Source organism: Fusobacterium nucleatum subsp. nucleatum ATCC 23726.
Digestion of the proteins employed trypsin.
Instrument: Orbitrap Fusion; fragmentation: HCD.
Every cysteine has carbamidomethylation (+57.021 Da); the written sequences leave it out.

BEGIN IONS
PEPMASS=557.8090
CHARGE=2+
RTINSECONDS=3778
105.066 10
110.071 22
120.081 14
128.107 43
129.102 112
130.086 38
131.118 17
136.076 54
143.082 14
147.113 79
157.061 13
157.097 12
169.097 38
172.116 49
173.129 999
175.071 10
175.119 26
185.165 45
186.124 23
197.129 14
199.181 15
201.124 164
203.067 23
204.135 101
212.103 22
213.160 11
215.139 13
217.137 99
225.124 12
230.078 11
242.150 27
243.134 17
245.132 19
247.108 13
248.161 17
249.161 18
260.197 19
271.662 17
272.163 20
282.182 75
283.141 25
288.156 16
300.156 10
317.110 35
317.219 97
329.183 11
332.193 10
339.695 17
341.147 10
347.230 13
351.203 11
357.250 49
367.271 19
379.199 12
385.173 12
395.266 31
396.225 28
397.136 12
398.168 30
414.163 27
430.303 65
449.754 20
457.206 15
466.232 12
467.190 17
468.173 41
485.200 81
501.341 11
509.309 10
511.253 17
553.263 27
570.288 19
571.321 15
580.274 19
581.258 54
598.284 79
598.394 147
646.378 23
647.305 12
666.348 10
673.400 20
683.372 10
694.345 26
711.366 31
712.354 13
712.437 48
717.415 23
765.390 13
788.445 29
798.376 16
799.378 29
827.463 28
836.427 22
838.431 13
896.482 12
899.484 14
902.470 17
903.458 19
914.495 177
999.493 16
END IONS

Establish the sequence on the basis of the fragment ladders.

The 2+ precursor ion, m/z 557.8090, has neutral mass 1113.603 Da.

The y series goes from the C-terminus, and its starting value is water plus a proton (19.018):
y1 147.113: +128.095 = K
y2 204.135: +57.022 = G
y3 317.219: +113.084 = L/I
y4 430.303: +113.084 = L/I
y5 501.341: +71.038 = A
y6 598.394: +97.053 = P
y7 712.437: +114.043 = N
y8 827.463: +115.026 = D
y9 914.495: +87.032 = S
Last y -> MH+ (whole peptide): 200.12 = possibly L/I + S, or T + V (order not shown)

Take a proton (1.007) as the start and read the b series from the N-terminus:
b2 201.124: +200.117 = possibly L/I + S, or T + V (order not shown)
b3 288.156: +87.032 = S

These singly charged ions give only part of the sequence: [200.117]SDNPALLGK. Each L may be isoleucine.

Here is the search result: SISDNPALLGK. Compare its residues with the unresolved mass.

200.117 Da is SI, whose residues add up to 200.116.
The whole peptide comes to 1113.603 Da, against 1113.603 measured.

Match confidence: secure
What each peak is:
y1: 147.113
y2: 204.135
y3: 317.219
y4: 430.303
y5: 501.341
y6: 598.394
y7: 712.437
y8: 827.463
y9: 914.495
b2: 201.124
b3: 288.156
y1-H2O: 129.102
y1-NH3: 130.086
y2-H2O: 186.124
y9-H2O: 896.482
b4-H2O: 385.173
a2: 173.129
internal-PA: 169.097
internal-SD-CO: 175.071
internal-SD: 203.067
internal-NP: 212.103
internal-DN: 230.078
internal-PAL: 282.182
internal-NPA: 283.141
internal-SDN: 317.110
internal-PALL: 395.266
internal-NPAL: 396.225
internal-DNPA: 398.168
internal-SDNP: 414.163